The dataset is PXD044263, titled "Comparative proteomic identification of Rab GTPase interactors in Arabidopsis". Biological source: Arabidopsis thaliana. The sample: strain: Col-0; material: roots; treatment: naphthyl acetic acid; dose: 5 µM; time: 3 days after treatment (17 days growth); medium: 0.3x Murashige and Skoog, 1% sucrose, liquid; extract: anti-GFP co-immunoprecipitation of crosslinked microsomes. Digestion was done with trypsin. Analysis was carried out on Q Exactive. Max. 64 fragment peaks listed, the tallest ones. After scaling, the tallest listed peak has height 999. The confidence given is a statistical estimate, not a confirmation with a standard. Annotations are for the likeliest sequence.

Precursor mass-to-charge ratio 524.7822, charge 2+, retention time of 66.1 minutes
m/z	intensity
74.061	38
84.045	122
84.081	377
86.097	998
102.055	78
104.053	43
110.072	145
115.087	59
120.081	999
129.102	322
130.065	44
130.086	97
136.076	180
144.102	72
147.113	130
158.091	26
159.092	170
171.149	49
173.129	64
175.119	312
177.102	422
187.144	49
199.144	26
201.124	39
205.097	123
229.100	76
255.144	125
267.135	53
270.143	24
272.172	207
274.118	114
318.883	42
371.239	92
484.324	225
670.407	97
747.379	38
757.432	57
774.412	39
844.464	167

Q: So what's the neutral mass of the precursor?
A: 1047.550 Da = 2 × (m/z − 1.00728).

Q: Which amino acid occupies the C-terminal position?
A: Arginine (R)

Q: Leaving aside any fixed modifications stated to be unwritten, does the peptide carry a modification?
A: None.

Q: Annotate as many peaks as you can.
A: 175.119 [y1]; 272.172 [y2]; 371.239 [y3]; 484.324 [y4]; 670.407 [y5]; 757.432 [y6]; 844.464 [y7]; 205.097 [b2]; 158.091 [y1-NH3]; 255.144 [y2-NH3]; 274.118 [b3-H2O]; 177.102 [a2]; 86.097 [L/I immonium]; 120.081 [F immonium]; 159.092 [W immonium]

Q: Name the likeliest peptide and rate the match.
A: GFSSWLVPR
Confidence in the match: very strong, 99%

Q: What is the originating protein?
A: Probably inactive receptor-like protein kinase At2g46850 (At2g46850, Q8S8N4), residues 191 to 199 (other genes whose proteins hold it: 1).

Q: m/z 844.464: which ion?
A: The peak at m/z 844.464 is assigned to y7, which represents the last 7 residues (SSWLVPR), charge 1+.